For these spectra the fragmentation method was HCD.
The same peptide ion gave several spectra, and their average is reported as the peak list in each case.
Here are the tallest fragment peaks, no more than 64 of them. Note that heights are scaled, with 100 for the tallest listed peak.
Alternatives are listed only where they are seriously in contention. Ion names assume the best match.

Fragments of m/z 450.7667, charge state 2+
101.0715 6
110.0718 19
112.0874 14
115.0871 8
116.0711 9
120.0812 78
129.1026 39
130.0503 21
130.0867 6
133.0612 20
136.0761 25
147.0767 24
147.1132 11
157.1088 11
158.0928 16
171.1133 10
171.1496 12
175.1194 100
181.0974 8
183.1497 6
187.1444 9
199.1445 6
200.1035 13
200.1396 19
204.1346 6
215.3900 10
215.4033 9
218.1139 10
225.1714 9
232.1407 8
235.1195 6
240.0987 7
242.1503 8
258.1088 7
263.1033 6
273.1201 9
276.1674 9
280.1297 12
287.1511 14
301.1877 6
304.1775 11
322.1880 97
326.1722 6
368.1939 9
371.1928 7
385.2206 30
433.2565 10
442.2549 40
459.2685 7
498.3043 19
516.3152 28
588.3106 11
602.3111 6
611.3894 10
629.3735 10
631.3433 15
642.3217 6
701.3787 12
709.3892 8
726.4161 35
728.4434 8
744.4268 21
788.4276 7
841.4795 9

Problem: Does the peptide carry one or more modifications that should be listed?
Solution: The answer is no.

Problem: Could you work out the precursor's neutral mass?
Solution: Mass (neutral) 899.519 Da, computed as (m/z − 1.00728) × 2.

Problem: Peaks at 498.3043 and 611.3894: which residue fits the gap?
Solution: Between the peaks lies a gap of 113.0851, matching leucine or isoleucine (L/I), for which the residue mass is 113.0841.

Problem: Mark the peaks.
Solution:
175.1194  y1 +R
516.3152  y4 +IID
631.3433  y5 +D
744.4268  y6 +I
385.2206  b3 +RID
498.3043  b4 +I
611.3894  b5 +I
726.4161  b6 +D
157.1088  y1-H2O
158.0928  y1-NH3
273.1201  y2-NH3
368.1939  b3-NH3
709.3892  b6-NH3
442.2549  precursor-NH3++
112.0874  imm. R-NH3

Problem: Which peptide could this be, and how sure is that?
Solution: RIDIIDR [very strong, 99%]

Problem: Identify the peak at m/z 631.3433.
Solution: The m/z 631.3433 peak is y5, meaning the last 5 residues (DIIDR), charge 1+.

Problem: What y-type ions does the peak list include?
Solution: y1, y4, y5 and y6.

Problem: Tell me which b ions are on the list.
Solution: b3, b4, b5 and b6.